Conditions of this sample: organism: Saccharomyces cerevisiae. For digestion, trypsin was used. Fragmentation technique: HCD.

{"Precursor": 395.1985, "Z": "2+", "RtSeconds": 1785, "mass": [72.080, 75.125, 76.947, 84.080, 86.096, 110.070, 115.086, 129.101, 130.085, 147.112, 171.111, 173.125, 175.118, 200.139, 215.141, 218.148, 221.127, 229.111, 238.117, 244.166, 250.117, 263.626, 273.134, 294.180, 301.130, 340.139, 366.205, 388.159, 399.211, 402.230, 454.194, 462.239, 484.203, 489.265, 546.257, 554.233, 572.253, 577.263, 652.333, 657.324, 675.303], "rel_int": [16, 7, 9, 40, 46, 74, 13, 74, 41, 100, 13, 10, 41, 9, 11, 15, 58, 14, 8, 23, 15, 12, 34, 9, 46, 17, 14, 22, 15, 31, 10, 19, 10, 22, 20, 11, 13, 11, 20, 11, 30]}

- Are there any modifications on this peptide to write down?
  Negative.

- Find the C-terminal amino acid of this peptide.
  Lysine, written K.

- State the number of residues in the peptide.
  Length: 7 residues.

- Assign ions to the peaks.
  84.080 imm K-NH3; 110.070 imm H; 129.101 y1-H2O+; 130.085 y1-NH3+; 147.112 y1+; 200.139 y2-H2O+; 218.148 y2+; 273.134 a2+; 301.130 b2+; 388.159 b3+; 402.230 y4+; 489.265 y5+; 554.233 b5-H2O+; 572.253 b5+; 652.333 y6+

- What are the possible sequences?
  HYSPSAK (prob. 0.99)

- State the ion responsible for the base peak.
  Peak at m/z 147.112, assigned y1+: the last residue (K), charge 1+.

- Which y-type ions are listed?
  y1, y2, y4, y5 and y6.

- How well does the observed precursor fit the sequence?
  Against the calculated m/z of 395.1981, the error is +0.9 ppm.